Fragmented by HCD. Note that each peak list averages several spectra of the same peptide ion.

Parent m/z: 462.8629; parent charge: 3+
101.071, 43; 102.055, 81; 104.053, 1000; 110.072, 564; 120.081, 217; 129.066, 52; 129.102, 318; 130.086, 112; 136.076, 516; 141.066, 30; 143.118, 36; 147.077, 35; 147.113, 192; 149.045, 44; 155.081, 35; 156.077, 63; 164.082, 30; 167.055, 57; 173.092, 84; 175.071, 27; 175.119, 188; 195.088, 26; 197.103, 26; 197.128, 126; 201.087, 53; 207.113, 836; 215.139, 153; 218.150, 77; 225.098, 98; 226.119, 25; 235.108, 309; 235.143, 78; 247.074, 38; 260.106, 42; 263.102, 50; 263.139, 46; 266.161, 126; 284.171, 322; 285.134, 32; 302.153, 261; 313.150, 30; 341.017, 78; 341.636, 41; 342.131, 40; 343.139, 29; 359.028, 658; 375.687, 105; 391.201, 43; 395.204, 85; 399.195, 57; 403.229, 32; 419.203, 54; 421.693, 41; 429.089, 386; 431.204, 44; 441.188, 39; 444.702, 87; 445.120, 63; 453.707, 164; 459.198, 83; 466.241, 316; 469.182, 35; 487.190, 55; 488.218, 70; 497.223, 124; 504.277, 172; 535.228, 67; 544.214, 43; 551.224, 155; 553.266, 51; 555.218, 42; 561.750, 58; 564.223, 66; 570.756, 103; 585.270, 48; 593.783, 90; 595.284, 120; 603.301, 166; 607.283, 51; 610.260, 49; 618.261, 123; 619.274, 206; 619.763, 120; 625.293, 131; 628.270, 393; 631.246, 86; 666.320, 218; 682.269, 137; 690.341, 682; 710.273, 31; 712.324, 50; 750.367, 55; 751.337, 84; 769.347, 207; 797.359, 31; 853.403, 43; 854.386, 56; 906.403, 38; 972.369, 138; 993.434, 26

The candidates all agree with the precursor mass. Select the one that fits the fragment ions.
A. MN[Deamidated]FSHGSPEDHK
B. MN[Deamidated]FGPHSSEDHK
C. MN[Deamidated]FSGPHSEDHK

A
Matches (b and y ions) = 14 for A, 9 for B and 10 for C.

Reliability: confident, 99%
Matched peaks: 104.053 (imm M), 110.072 (imm H), 628.270 (y11^2+), 284.171 (y2), 129.102 (y1-H2O), 120.081 (imm F), 769.347 (y7), 147.113 (y1), 453.707 (y8^2+), 625.293 (y5), 266.161 (y2-H2O), 497.223 (y9^2+), 130.086 (y1-NH3), 570.756 (y10^2+), 444.702 (y8-H2O^2+), 751.337 (y7-H2O), 102.055 (imm E), 488.218 (y9-H2O^2+), 561.750 (y10-H2O^2+), 399.195 (y3), 487.190 (internal N[Deamidated]FSH), 607.283 (y5-H2O), 712.324 (y6), 342.131 (internal PED), 247.074 (b2), 906.403 (y8), 313.150 (y5^2+), 993.434 (y9)